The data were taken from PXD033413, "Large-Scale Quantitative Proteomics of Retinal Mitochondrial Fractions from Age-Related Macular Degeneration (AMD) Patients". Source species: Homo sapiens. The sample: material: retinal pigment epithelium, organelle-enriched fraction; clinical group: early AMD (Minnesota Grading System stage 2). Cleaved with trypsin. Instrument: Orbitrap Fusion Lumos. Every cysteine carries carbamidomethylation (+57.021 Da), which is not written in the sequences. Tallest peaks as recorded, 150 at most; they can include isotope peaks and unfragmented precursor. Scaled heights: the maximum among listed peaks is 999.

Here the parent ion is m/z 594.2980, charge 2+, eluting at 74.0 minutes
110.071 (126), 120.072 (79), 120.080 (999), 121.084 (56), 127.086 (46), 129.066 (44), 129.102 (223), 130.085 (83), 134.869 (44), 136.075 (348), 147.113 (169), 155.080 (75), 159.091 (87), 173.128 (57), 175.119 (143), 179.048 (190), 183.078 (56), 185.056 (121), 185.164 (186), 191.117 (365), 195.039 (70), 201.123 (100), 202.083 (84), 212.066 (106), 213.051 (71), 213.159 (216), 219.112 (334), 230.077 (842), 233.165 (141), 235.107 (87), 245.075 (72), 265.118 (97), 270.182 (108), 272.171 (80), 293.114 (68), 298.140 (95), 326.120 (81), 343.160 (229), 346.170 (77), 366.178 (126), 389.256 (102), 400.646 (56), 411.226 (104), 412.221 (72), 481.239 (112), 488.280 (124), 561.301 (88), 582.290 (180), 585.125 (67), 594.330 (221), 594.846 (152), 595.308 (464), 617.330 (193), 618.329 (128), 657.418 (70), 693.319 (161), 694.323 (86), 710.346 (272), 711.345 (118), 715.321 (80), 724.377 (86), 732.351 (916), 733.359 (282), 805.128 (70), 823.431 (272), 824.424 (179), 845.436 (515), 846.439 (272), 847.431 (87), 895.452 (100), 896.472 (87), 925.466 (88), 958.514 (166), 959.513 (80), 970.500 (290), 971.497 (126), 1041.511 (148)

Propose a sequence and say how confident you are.
DNLIDEELAR
Confidence: 0.99

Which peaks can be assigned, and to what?
175.12: y1 +R; 488.28: y4 +ELA; 617.33: y5 +E; 732.35: y6 +D; 845.44: y7 +I; 958.51: y8 +L; 230.08: b2 +DN; 343.16: b3 +L; 715.32: y6-NH3; 212.07: b2-H2O; 213.05: b2-NH3; 202.08: a2; 618.33: y5 iso1; 733.36: y6 iso1; 846.44: y7 iso1; 959.51: y8 iso1

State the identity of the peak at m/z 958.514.
The identity of the m/z 958.514 peak is y8: the last 8 residues (LIDEELAR), charge 1+.